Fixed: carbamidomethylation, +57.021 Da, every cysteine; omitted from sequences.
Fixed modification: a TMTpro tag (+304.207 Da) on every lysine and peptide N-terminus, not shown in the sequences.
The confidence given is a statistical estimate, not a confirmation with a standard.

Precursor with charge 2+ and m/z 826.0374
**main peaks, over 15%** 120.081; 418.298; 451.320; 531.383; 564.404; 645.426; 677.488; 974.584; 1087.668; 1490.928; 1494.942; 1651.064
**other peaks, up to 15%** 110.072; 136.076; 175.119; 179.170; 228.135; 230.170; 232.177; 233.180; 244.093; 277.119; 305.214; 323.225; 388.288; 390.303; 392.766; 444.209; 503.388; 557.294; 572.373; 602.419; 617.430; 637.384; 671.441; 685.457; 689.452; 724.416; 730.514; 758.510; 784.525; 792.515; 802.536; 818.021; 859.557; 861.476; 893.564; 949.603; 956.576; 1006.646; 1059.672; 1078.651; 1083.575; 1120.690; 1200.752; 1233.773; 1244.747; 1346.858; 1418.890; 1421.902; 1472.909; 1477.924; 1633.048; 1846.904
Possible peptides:
- LINLTDILK [confident]
Mods: only the fixed ones
Chemical formula: C64[13C]14H137N13[15N]4O20
Calculated monoisotopic mass: 1650.0577 Da
Intensity explained: 61%
Bond coverage: 8 of 8
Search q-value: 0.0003
Assigned peaks: 1651.064 (parent), 418.298 (b1), 451.320 (y1), 974.584 (b6), 531.383 (b2), 564.404 (y2), 677.488 (y3), 645.426 (b3), 1087.668 (b7), 893.564 (y5), 305.214 (cleaved tag), 390.303 (a1), 1120.690 (y7), 1200.752 (b8), 1233.773 (y8), 758.510 (b4), 792.515 (y4), 859.557 (b5), 1006.646 (y6), 730.514 (a4), 503.388 (a2), 617.430 (a3), 1059.672 (a7), 228.135 (int IN), 444.209 (int NLTD), 956.576 (b6-H2O)

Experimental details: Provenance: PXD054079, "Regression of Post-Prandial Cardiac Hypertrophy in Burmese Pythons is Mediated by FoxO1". Sample origin: Python bivittatus. Sample conditions: material: heart ventricle tissue; mixed: pooled feeding timepoints (TMT multiplex). The protease used was trypsin. The experiment used Q Exactive HF-X as its mass spectrometer. Charge deconvolution was applied to those fragments whose charge was readable.